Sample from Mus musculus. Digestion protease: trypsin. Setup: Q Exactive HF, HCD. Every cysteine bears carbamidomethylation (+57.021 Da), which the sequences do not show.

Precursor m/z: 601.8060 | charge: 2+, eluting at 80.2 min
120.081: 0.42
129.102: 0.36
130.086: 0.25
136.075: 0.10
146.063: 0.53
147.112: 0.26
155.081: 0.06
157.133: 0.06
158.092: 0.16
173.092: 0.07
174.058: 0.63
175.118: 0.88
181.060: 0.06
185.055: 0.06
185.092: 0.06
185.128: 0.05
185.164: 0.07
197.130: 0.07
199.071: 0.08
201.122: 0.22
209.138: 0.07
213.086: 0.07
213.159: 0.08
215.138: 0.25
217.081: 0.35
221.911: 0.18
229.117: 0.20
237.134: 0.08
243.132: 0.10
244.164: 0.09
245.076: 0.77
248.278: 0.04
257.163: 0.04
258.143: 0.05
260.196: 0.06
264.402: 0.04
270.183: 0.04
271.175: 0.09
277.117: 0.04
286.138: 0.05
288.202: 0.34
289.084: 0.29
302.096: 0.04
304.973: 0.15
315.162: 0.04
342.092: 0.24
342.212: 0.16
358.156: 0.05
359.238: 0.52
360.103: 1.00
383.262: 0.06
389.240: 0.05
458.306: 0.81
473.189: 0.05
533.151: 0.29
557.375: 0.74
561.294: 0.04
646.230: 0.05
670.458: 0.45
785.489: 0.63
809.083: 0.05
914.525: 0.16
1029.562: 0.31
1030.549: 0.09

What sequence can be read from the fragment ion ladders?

For precursor m/z 601.8060 and charge 2+: neutral mass 1201.597 Da.

Start at 19.018 (water plus a proton) and follow the y series from the C-terminus:
y1 175.118: +156.100 = R
y2 288.202: +113.084 = L/I
y3 359.238: +71.036 = A
y4 458.306: +99.068 = V
y5 557.375: +99.069 = V
y6 670.458: +113.083 = L/I
y7 785.489: +115.031 = D
y8 914.525: +129.036 = E
y9 1029.562: +115.037 = D
Subtract the last y ion from the whole peptide (MH+): 173.04 = M with the terminal +42.01

b series (read from the N-terminus; start 1.007, a proton):
b1 174.058: +173.051 = M with the terminal +42.01
b2 289.084: +115.026 = D
b4 533.151: +244.067 = tentatively D + E, order unknown
b5 646.230: +113.079 = L/I

The peptide that matches is [Acetyl]-MDEDLVVALR, with a calculated mass of 1201.601 Da. Note that the steps do not separate L from I.

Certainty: confident
Identified fragments:
- y1, 175.12
- y2, 288.20
- y3, 359.24
- y4, 458.31
- y5, 557.38
- y6, 670.46
- y7, 785.49
- y8, 914.53
- y9, 1029.56
- b1, 174.06
- b2, 289.08
- b4, 533.15
- b5, 646.23
- y1-NH3, 158.09
- y2-NH3, 271.18
- y3-NH3, 342.21
- a1, 146.06
- int(AL-CO), 157.13
- int(AL), 185.13
- int(LV-CO), 185.16
- int(DL-CO), 201.12
- int(LV), 213.16
- int(DE-CO), 217.08
- int(DL), 229.12
- int(DE), 245.08
- int(DED-H2O), 342.09
- int(EDL), 358.16
- int(DED), 360.10
- int(LVVA), 383.26
- int(DEDL), 473.19